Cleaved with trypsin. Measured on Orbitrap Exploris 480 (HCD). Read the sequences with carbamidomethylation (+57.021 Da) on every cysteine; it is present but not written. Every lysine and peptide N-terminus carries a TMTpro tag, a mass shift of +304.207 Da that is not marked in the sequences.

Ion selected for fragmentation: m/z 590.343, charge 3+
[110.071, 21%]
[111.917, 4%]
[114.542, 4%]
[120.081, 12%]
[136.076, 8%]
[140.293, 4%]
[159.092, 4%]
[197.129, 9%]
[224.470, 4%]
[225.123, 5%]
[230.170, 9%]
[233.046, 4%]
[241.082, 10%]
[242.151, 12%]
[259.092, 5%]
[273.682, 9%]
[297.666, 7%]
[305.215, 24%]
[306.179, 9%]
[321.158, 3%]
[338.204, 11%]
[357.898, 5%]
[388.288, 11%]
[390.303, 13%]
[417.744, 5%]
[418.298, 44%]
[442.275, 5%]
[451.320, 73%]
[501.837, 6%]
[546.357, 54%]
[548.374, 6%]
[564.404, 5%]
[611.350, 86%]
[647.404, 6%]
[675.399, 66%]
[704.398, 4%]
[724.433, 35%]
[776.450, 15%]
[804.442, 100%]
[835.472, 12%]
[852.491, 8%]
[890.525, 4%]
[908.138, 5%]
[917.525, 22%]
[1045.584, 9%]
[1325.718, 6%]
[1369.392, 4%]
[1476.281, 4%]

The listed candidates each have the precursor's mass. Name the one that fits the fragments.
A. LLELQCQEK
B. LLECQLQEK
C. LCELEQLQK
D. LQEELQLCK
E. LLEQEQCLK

Chosen: D (LQEELQLCK). In terms of matched b and y ions, the counts are 2 for A, 2 for B, 2 for C, 11 for D and 7 for E.

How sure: very high, 99%
Identified fragments:
241.082 internal-EE-H2O
242.151 internal-LQ
259.092 internal-EE
297.666 y2-NH3++
305.215 whole tag
306.179 y2++
390.303 a1+
418.298 b1+
451.320 y1+
546.357 b2+
611.350 y2+
647.404 a3+
675.399 b3+
724.433 y3+
776.450 a4+
804.442 b4+
835.472 y4-NH3+
852.491 y4+
917.525 b5+
1045.584 b6+